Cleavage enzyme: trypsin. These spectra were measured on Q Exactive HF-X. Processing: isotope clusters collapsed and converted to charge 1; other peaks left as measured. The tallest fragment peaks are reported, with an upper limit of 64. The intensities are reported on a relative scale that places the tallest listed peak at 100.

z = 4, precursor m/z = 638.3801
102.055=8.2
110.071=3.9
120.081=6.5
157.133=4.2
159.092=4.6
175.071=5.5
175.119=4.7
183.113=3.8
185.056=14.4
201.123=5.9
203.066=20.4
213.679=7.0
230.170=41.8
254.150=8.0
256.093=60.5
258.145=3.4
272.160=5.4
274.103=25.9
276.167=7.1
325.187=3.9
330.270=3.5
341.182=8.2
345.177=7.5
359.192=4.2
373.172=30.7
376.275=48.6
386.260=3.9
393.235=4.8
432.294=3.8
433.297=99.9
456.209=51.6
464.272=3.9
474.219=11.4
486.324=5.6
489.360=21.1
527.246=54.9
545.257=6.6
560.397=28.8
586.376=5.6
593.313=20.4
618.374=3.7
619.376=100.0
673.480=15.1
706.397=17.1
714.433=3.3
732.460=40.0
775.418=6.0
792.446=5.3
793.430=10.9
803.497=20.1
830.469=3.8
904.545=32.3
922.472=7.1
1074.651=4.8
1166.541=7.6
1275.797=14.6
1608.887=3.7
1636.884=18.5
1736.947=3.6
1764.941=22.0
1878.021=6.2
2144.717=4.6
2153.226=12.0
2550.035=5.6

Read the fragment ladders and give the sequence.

Precursor neutral mass is 2549.491 Da (m/z 638.3801, charge state 4+).

y series | from C-terminus | start H2O + H+ (19.018):
y1 376.275: +357.257 = K(+229.16)
y2 489.360: +113.085 = L/I
y3 560.397: +71.037 = A
y4 673.480: +113.083 = L/I
Interval from the last y ion to the full peptide (MH+): 1877.02 = an unassigned stretch

b ions in order from the N-terminus, measured from a proton (1.007):
b1 393.235: +392.228 = Y with the terminal +229.16
b2 464.272: +71.037 = A
b3 593.313: +129.041 = E
b4 706.397: +113.084 = L/I
b5 793.430: +87.033 = S
b6 922.472: +129.042 = E
b8 1166.541: +244.069 = a gap that may be D + E, or M(+15.99) + P (this step gives no order)
b10 1636.884: +470.343 = a gap that may be K(+229.16) + L/I (this step gives no order)
b11 1764.941: +128.057 = Q
b12 1878.021: +113.080 = L/I

Sequence with mass gaps: (+229.16)-YAELSE[244.069 Da][470.343 Da]QLLALK(+229.16). L is written for L/I.

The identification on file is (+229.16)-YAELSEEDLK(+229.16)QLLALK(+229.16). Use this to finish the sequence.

244.069 Da is ED, whose residues add up to 244.070.
470.343 Da is LK(+229.16), whose residues add up to 470.342.
The peptide's calculated mass is 2549.492 Da.

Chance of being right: 99%
Annotation:
102.055: immonium E
230.170: cleaved tag
376.275: y1
393.235: b1
464.272: b2
489.360: y2
560.397: y3
586.376: internal DLK(+229.16)
593.313: b3
673.480: y4
706.397: b4
714.433: internal DLK(+229.16)Q
775.418: b5-H2O
793.430: b5
922.472: b6
1166.541: b8
1608.887: a10
1636.884: b10
1736.947: a11
1764.941: b11
1878.021: b12